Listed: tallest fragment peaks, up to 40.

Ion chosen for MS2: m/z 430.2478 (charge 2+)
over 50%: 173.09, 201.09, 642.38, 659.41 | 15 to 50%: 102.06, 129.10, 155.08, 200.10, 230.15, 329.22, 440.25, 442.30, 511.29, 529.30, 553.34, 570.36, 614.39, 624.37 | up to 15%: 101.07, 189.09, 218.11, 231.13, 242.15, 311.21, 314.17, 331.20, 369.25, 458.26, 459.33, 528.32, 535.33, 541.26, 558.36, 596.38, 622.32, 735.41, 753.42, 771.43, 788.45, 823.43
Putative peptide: AETKVLQA 0.70 or ATTALALQA 0.15 or ASLVSALQA 0.15
Precursor neutral mass: 858.481 Da
Annotated peaks, assuming the first: a2 173.09; b2 201.09; y6 659.41; b6 642.38; b5 529.30; TK internal 230.15; TKVL internal 442.30; b5-H2O 511.29; TKV internal 329.22; b6-H2O 624.37; y2-H2O 200.10; a6 614.39; immonium E 102.06; y2 218.11; immonium Q 101.07; LQ internal 242.15; y5 558.36; b7-NH3 753.42; y3 331.20; y7 788.45; y7-NH3 771.43; ETKV internal 458.26; y3-NH3 314.17; TKV-H2O internal 311.21

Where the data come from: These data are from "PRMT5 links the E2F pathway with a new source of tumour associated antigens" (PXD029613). Sample organism: Homo sapiens. Recorded for this sample: strain: HCT116; material: colon cancer cells. A protease was not used on the sample before the peptides were measured. Instrument for these spectra: Orbitrap Fusion Lumos.